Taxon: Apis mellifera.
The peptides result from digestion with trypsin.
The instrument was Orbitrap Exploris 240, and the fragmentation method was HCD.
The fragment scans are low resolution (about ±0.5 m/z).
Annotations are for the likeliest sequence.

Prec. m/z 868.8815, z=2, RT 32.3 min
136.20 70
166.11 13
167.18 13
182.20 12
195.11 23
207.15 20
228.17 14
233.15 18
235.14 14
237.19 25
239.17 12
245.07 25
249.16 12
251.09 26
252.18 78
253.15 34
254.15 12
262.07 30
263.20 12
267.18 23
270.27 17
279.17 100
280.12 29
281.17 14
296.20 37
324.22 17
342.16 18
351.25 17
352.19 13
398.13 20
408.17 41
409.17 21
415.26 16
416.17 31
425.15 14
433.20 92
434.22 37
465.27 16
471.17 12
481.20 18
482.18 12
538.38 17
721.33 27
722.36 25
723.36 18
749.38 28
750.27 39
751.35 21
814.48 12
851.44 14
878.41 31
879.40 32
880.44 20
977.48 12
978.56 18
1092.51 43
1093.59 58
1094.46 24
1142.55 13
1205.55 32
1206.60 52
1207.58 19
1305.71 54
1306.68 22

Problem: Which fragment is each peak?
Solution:
182.20,y(1)
296.20,y(2)
433.20,y(3)
279.17,b(2)
408.17,b(3)
749.38,b(6)
878.41,b(7)
977.48,b(8)
1092.51,b(9)
1205.55,b(10)
415.26,y(3)-H2O
251.09,a(2)
721.33,a(6)
434.22,y(3) isotope

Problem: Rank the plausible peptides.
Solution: YDEFGHEVDLVHNY, confident

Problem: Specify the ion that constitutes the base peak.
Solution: That peak, m/z 279.17, is b(2): the first 2 residues (YD), charge 1+.

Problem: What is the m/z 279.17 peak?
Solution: At m/z 279.17: b(2), corresponding to the first 2 residues (YD), charge 1+.

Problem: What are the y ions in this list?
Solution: y1, y2 and y3.